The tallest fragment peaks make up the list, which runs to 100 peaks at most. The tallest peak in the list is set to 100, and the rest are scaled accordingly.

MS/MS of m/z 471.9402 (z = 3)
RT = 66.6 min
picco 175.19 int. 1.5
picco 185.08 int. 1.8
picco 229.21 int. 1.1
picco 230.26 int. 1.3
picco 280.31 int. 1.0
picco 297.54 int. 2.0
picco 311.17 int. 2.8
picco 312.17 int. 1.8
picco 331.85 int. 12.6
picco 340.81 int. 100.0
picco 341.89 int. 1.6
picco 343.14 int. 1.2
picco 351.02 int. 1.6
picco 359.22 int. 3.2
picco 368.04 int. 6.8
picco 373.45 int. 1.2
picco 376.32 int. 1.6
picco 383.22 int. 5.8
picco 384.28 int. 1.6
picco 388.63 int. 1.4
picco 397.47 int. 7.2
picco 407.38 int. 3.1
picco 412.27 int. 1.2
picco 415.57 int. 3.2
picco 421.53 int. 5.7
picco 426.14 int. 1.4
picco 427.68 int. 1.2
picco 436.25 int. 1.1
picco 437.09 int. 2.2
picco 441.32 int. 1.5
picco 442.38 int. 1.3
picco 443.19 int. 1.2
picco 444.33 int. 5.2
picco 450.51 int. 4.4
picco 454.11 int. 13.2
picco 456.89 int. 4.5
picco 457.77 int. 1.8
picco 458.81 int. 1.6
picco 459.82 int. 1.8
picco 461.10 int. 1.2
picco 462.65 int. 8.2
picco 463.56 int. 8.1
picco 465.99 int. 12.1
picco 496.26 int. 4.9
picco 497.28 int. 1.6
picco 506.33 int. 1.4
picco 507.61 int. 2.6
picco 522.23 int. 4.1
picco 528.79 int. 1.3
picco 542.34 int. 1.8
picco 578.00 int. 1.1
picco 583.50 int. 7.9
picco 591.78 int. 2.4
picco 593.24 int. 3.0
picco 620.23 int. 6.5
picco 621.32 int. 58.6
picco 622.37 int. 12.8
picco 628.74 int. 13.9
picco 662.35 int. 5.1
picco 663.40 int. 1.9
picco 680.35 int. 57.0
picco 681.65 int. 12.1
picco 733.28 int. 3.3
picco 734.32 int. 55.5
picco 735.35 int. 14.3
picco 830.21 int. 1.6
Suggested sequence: (tmt)-EYVIPSLAHR
Chance of being right: 0.99
Other possibilities: none in contention
Modified residues: a TMT 6/10/11-plex tag on the N-terminus
Share of listed intensity explained: 71%
Order not shown by the fragments: P5-S6, A8-H9
Fragment assignments:
m/z 383.22: y3
m/z 496.26: y4
m/z 680.35: y6
m/z 340.81: y6(2+)
m/z 397.47: y7(2+)
m/z 359.22: b1
m/z 522.23: b2
m/z 621.32: b3
m/z 734.32: b4
m/z 620.23: b9(2+)
m/z 662.35: y6-H2O
m/z 331.85: y6-H2O(2+)
m/z 407.38: b5-H2O(2+)
m/z 593.24: a3
m/z 465.99: parent-H2O(3+)
m/z 384.28: y3+i
m/z 497.28: y4+i
m/z 622.37: b3+i
m/z 663.40: y6-H2O+i
m/z 735.35: b4+i

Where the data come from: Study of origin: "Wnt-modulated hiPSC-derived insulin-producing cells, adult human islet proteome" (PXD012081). Sample species: Homo sapiens. Sample details: run type: fraction series; material: hiPSC-derived pancreatic endocrine cells and adult pancreatic islets (mixed in TMT pool); extract: basic pH reversed-phase peptide fraction. Proteolytic enzyme: trypsin. Run on Orbitrap Fusion, fragmented with CID. Fragment masses are of low resolution, good to about 0.5 m/z.